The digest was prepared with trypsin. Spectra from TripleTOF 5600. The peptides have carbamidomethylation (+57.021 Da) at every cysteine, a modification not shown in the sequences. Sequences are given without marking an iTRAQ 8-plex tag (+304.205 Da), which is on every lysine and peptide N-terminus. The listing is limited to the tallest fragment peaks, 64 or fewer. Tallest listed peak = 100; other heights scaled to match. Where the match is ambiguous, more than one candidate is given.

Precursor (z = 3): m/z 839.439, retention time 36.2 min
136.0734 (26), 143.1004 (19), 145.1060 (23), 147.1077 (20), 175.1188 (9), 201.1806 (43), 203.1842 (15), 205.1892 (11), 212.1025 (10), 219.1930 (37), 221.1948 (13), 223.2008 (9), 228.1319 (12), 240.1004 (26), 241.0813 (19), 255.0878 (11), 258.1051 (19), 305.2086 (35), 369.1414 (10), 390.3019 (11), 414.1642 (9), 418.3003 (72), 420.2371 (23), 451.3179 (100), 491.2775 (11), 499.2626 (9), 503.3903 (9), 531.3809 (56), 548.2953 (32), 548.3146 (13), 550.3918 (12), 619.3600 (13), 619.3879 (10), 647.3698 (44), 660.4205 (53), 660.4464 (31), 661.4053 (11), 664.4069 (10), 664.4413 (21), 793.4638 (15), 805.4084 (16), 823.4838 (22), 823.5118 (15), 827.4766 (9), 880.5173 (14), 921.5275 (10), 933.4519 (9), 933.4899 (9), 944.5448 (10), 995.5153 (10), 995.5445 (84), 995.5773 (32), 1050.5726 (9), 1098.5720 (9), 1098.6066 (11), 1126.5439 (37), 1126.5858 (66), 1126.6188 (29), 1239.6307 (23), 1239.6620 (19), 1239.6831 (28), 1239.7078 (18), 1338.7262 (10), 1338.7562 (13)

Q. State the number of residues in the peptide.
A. Length: 16 residues.

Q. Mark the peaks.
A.
y1 451.3179
y2 550.3918
y3 664.4413
y4 793.4638
y5 921.5275
y6 1050.5726
b1 418.3003
b2 531.3809
b3 660.4205
b4 823.4838
b5 880.5173
b6 995.5445
b7 1126.5858
b8 1239.6620
b9 1338.7262
a1 390.3019
a2 503.3903
Y immonium 136.0734

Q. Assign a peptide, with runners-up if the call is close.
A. LLEYGN[Deamidated]MLVQEQENVK (prob. 0.99)

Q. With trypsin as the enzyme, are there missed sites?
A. No.

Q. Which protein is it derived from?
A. Ribulose bisphosphate carboxylase/oxygenase activase, chloroplastic (Ahy_B07g087748, A0A444YCV9), residues 434 to 449; it is shared, with other genes numbering 4.